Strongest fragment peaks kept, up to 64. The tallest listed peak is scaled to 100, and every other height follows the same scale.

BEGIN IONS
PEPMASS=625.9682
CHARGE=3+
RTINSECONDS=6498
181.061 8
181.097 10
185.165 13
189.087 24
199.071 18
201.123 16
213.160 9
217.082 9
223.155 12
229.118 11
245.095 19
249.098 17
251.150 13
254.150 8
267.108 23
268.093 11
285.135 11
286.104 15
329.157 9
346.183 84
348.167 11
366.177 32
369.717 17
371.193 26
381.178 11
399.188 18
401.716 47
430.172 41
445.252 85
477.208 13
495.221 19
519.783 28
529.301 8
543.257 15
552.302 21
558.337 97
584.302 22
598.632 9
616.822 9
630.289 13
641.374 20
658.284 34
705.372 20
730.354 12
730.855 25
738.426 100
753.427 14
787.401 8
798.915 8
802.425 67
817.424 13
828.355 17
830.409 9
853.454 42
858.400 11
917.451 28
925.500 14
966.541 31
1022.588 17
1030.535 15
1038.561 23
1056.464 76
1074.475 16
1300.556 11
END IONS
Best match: ESSLYEHIDPM[Oxidation]LVGNR (confidence 99%)
Error: -0.3 ppm
Intensity explained: 77%
Organism: Chlorobaculum tepidum
Measured neutral mass: 1874.883 Da
Residues whose order the peaks leave open: E1-S2, S3-L4, Y5-E6, G14-R16
Peak identities: 185.165 internal LV-CO, 189.087 a2, 199.071 b2-H2O, 201.123 internal SL, 213.160 internal LV, 217.082 b2, 223.155 internal HI-CO, 229.118 internal ID, 245.095 internal PM[Oxidation], 249.098 internal EH-H2O, 251.150 internal HI, 267.108 internal EH, 286.104 b3-H2O, 329.157 y3-NH3, 346.183 y3, 366.177 internal HID, 369.717 y7-CH4SO 2+, 399.188 b4-H2O, 401.716 y7 2+, 430.172 internal YEH, 445.252 y4, 495.221 internal EHID, 543.257 internal LYEH, 552.302 y10-CH4SO 2+, 558.337 y5, 584.302 y10 2+, 641.374 y6-CH4SO, 705.372 y6, 730.354 y12 2+, 738.426 y7-CH4SO, 802.425 y7, 828.355 b7-H2O, 830.409 y14 2+, 853.454 y8-CH4SO, 917.451 y8, 966.541 y9-CH4SO, 1030.535 y9, 1056.464 b9-H2O, 1074.475 b9, 1300.556 b11-H2O

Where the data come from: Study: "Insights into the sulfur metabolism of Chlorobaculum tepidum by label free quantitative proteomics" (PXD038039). Sample source (organism): Chlorobaculum tepidum TLS. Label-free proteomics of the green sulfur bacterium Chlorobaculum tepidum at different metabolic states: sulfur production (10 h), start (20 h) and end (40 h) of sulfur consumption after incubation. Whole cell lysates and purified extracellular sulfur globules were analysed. Recorded for this sample: material: whole cell lysate; time: 40 hours post incubation. The protein sample was treated with trypsin for digestion. Tandem mass spectra were obtained by HCD.